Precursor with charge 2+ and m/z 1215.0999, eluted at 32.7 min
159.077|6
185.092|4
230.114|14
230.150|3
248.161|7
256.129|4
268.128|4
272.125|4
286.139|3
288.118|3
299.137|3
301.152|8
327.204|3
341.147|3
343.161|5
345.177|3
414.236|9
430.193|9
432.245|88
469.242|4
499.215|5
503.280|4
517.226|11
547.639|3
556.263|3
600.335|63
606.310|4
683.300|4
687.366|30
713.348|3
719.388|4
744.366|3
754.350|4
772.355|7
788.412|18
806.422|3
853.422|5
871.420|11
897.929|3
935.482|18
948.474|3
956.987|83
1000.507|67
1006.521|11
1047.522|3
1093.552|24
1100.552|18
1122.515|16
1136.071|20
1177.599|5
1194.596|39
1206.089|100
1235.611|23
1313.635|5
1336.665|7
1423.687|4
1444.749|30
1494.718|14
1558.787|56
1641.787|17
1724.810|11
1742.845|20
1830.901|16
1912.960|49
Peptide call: SAAAESPSAVNHLTSAFTSPAPSTK (prob. 99%)
Formula: C104H165N29O38 | Mass error: -0.7 ppm | Share of listed intensity explained: 93% | Bond coverage: 19 of 24 | Order not shown by the fragments: S1-A2, P7-A9, P22-S23, T24-K25
Labelled peaks:
y2 248.161
y4 432.245
y5 503.280
y6 600.335
y7 687.366
y8 788.412
y9 935.482
y10 1006.521
y11 1093.552
y12 1194.596
y14 1444.749
y15 1558.787
y19 1912.960
y19^2+ 956.987
y20^2+ 1000.507
y22^2+ 1100.552
y23^2+ 1136.071
b2 159.077
b3 230.114
b4 301.152
b5 430.193
b6 517.226
b9 772.355
b10 871.420
b12 1122.515
b13 1235.611
b14 1336.665
b15 1423.687
b16 1494.718
b17 1641.787
b18 1742.845
y2-H2O 230.150
y4-H2O 414.236
y19-NH3^2+ 948.474
b6-H2O 499.215
b8-H2O 683.300
b18-H2O 1724.810
parent-H2O^2+ 1206.089
int. SP 185.092
int. PSA 256.129
int. TSP-H2O 268.128
int. AAE 272.125
int. TSP 286.139
int. AES 288.118
int. AAAE 343.161
int. PSAVN 469.242

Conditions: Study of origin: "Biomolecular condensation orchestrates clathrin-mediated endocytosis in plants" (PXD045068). Biological source: Arabidopsis thaliana. The study asks how the disordered TPLATE complex subunits AtEH1 and AtEH2 drive biomolecular condensation during clathrin-mediated endocytosis in plants. Proximity labelling with AtEH1 fused to TurboID in Arabidopsis cell suspension cultures identified proximal proteins, compared against a large set of TurboID experiments with unrelated baits. Peptides were generated by digestion with trypsin. The mass spectrometer was Q Exactive.